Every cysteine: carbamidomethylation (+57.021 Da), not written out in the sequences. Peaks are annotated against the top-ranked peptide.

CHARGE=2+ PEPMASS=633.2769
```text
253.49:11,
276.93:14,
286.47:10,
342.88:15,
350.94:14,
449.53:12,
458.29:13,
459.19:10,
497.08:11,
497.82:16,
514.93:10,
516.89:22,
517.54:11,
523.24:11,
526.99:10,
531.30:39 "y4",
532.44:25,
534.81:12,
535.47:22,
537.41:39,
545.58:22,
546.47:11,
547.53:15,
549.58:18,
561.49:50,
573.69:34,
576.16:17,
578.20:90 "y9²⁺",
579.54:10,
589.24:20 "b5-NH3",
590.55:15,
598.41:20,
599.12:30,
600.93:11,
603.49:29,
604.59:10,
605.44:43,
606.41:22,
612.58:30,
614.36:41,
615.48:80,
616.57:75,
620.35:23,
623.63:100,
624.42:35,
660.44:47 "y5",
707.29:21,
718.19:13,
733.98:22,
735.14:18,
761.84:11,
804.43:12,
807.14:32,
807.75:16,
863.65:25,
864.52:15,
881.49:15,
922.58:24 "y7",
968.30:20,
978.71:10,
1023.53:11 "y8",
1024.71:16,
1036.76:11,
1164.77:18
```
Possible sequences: {"(pyro)-QMTDFENELR": "99%"}
Modified residues: cyclisation to pyroglutamate on the N-terminus | Calculated monoisotopic mass: 1264.5394 Da | Mass error: -0.1 ppm | Intensity explained: 15% | Bonds covered: 5 of 9 | Residues whose order the peaks leave open: D4-F5, N7-R10

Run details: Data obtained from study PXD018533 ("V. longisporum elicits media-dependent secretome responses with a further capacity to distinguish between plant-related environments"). Species sampled: Verticillium longisporum. The digest was prepared with trypsin. MS/MS on LTQ Orbitrap Velos, fragmentation by CID. Low-resolution MS/MS; allow 0.5 m/z on fragment masses.